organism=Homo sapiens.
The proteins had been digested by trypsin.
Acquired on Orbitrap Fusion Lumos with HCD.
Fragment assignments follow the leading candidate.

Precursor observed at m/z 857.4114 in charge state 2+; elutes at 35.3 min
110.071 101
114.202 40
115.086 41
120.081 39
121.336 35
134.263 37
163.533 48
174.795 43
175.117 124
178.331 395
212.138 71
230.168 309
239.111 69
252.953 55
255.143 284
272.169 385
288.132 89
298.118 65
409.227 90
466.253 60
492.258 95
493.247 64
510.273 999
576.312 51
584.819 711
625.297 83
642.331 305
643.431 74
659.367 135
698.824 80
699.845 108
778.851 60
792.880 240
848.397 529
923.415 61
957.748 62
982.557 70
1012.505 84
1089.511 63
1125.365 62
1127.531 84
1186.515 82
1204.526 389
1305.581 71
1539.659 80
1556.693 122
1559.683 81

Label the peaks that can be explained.
- y1 +R, 175.117
- y2 +P, 272.169
- y3 +H, 409.227
- y4 +T, 510.273
- y5 +D, 625.297
- y6 +K[TMT6plex], 982.557
- y7^2+ +W, 584.819
- y8^2+ +D, 642.331
- y9^2+ +D, 699.845
- y10^2+ +W, 792.880
- b6, 1089.511
- b7 +D, 1204.526
- b8 +T, 1305.581
- y2-NH3, 255.143
- y4-H2O, 492.258
- y4-NH3, 493.247
- b2-H2O, 298.118
- b7-H2O, 1186.515
- a2, 288.132
- precursor-H2O^2+, 848.397
- internal TH, 239.111
- internal DWK[TMT6plex], 659.367
- immonium H, 110.071
- cleaved tag, 230.168

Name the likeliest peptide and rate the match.
EWDDWK[TMT6plex]DTHPR, confident